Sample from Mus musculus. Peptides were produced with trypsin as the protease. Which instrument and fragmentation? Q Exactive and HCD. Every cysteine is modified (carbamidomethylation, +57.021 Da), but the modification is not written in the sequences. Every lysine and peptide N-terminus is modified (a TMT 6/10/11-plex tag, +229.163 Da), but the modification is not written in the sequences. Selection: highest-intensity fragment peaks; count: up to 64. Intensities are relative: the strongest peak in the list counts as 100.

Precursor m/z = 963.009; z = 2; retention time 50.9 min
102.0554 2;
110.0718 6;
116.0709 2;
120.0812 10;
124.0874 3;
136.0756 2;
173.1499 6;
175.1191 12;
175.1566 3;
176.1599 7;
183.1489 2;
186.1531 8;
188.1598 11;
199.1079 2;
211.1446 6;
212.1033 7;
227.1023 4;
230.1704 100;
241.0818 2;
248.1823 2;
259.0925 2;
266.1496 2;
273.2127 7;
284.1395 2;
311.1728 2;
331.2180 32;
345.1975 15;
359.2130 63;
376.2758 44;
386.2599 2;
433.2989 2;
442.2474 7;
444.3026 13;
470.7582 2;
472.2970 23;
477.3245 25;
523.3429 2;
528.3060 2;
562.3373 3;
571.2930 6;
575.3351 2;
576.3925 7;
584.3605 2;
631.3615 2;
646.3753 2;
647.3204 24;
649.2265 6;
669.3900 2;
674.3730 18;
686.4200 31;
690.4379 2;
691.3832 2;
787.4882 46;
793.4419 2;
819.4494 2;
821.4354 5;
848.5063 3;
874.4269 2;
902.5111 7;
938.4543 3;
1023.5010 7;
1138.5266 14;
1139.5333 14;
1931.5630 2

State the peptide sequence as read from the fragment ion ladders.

The neutral mass of the precursor (m/z 963.009, 2+) is 1924.003 Da.

y series | from C-terminus | start H2O + H+ (19.018):
y1 376.2758: +357.2580 = K(+229.16)
y2 477.3245: +101.0487 = T
y3 576.3925: +99.0680 = V
y4 690.4379: +114.0454 = N
y5 787.4882: +97.0503 = P
y6 902.5111: +115.0229 = D
End of the y ladder to MH+: 1022.50 = a gap that this step does not resolve

Reading from the N-terminal end, the b series starts at a proton (1.007):
b1 359.2130: +358.2057 = E with the terminal +229.16
b2 472.2970: +113.0840 = L/I
b 674.3730: +202.0760 = perhaps A + M, or D + S, or T + T (order unknown)
b 821.4354: +147.0624 = F
b 1023.5010: +202.0656 = perhaps A + M, or D + S (order unknown)
b 1138.5266: +115.0256 = D

Combined: EL{202.0760}F{202.0656}DPNVTK. These steps give only the mass of each gap. Leu and Ile weigh the same, so both are written L.

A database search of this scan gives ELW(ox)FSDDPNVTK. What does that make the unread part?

W(ox) weighs 202.074, for the gap of 202.0760.
SD weighs 202.059, for the gap of 202.0656.
Its calculated mass is 1923.998 Da, and the precursor gives 1924.003.

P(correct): 0.90
Annotated peaks: 230.17 -> intact tag, 359.21 -> b1, 787.49 -> y5, 376.28 -> y1, 331.22 -> a1, 477.32 -> y2, 472.30 -> b2, 674.37 -> b3, 1139.53 -> b7 isotope, 1138.53 -> b7, 444.30 -> a2, 120.08 -> imm F, 1023.50 -> b6, 576.39 -> y3, 902.51 -> y6, 212.10 -> int(PN), 821.44 -> b4, 690.44 -> y4, 646.38 -> a3, 311.17 -> int(PNV), 102.06 -> imm E, 793.44 -> a4